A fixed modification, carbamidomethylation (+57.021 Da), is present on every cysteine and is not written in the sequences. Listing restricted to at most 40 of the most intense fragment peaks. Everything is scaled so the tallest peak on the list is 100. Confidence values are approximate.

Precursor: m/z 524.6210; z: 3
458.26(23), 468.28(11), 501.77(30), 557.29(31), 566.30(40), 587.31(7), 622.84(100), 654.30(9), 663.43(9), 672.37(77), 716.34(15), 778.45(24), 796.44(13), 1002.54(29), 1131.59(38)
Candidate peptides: {"DLVIESHDAAFKVK": "99%"}
Elemental formula: C71H114N18O22
Monoisotopic mass: 1570.8355 Da
Backbone bonds with an ion: 7 of 13
Observed mass: 1570.841 Da
Order not shown by the fragments: D1-L2, A9-K14
Interpreted peaks:
458.26(23) "y8++", 468.28(11) "n/a", 501.77(30) "y9++", 557.29(31) "y10-H2O++", 566.30(40) "y10++", 587.31(7) "n/a", 622.84(100) "y11++", 654.30(9) "n/a", 663.43(9) "y6", 672.37(77) "y12++", 716.34(15) "n/a", 778.45(24) "y7", 796.44(13) "n/a", 1002.54(29) "y9", 1131.59(38) "y10"

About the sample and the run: Sample species: Arabidopsis thaliana. Sample details: material: rosette leaf, StrepTactin affinity eluate. Enzymatic digestion was performed using trypsin. The instrument in this experiment was Q Exactive.